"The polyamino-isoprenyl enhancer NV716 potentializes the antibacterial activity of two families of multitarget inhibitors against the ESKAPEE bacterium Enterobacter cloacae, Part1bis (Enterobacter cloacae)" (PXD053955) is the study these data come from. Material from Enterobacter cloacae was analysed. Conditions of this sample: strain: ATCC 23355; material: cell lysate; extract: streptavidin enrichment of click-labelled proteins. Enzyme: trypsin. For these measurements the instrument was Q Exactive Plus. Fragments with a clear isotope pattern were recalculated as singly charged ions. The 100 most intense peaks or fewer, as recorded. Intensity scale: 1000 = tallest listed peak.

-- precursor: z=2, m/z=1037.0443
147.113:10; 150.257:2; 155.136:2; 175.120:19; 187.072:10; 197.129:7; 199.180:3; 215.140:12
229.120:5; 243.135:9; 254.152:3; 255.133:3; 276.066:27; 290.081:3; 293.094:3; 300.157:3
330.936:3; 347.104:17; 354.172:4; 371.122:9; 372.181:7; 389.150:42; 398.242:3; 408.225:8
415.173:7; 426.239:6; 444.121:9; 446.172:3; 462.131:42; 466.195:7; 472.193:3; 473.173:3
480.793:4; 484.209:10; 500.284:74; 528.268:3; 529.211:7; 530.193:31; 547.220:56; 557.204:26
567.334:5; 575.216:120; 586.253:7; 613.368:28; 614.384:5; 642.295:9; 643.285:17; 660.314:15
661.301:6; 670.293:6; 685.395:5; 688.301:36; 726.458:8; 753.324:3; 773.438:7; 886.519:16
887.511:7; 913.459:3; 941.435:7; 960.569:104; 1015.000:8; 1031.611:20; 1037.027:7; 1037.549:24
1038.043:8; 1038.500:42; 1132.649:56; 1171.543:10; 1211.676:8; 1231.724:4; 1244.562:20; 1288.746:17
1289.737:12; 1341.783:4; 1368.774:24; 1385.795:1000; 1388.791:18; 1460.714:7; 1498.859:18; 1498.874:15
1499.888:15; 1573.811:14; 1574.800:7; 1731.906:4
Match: GEC(cam)DLIPGVTAPHIIPVER, 0.99
Elemental formula: C91H149N25O28S
Calculated mass: 2072.0725 Da
Precursor mass error: +0.8 ppm
Intensity explained: 80%
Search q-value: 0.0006
Observed mass: 2072.074 Da
Peak identities: 175.12 y1; 500.28 y4; 613.37 y5; 726.46 y6; 960.57 y8; 1031.61 y9; 1132.65 y10; 1231.72 y11; 1288.75 y12; 1385.80 y13; 1498.87 y14; 187.07 b2; 347.10 b3; 462.13 b4; 575.22 b5; 688.30 b6; 941.44 b9; 1460.71 b14; 1573.81 b15; 1368.77 y13-17; 444.12 b4-18; 557.20 b5-18; 670.29 b6-18; 547.22 a5; 197.13 int. PV; 229.12 int. DL; 254.15 int. PGV; 276.07 int. C(cam)D; 290.08 int. EC(cam); 389.15 int. C(cam)DL; 426.24 int. PGVTA; 1499.89 y14 M+1